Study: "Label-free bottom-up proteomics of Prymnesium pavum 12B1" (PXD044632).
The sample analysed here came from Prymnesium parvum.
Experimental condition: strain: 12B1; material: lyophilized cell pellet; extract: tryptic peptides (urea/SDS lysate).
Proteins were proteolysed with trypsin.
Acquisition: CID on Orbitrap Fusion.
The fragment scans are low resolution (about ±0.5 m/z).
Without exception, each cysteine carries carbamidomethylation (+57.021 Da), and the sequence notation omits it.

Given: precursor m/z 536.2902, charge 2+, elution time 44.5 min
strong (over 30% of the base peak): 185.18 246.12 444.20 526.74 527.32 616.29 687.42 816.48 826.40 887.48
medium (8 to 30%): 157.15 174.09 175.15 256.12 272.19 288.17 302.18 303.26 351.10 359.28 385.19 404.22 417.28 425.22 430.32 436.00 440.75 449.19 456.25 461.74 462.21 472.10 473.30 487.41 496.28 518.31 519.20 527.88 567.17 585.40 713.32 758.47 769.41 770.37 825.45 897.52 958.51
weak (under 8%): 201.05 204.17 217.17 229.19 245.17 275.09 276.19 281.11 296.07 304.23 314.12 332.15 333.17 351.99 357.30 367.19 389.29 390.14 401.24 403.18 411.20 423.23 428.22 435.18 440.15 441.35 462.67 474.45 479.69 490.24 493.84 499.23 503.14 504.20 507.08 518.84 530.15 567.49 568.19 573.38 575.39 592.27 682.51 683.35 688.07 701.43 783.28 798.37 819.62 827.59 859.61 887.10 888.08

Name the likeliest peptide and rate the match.
LAAEAEQLAR
Conf.: 99%

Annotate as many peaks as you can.
157.15 (a_2 or y_1-H2O) | 175.15 (y_1) | 185.18 (b_2) | 229.19 (y_2-NH3) | 246.12 (y_2) | 256.12 (b_3) | 357.30 (a_4) | 359.28 (y_3) | 367.19 (b_4-H2O) | 385.19 (b_4) | 444.20 (y_8(2+)) | 456.25 (b_5) | 487.41 (y_4) | 527.32 (precursor-H2O(2+)) | 585.40 (b_6) | 616.29 (y_5) | 687.42 (y_6) | 713.32 (b_7) | 816.48 (y_7) | 826.40 (b_8) | 827.59 (b_8 M+1) | 887.48 (y_8) | 897.52 (b_9) | 958.51 (y_9)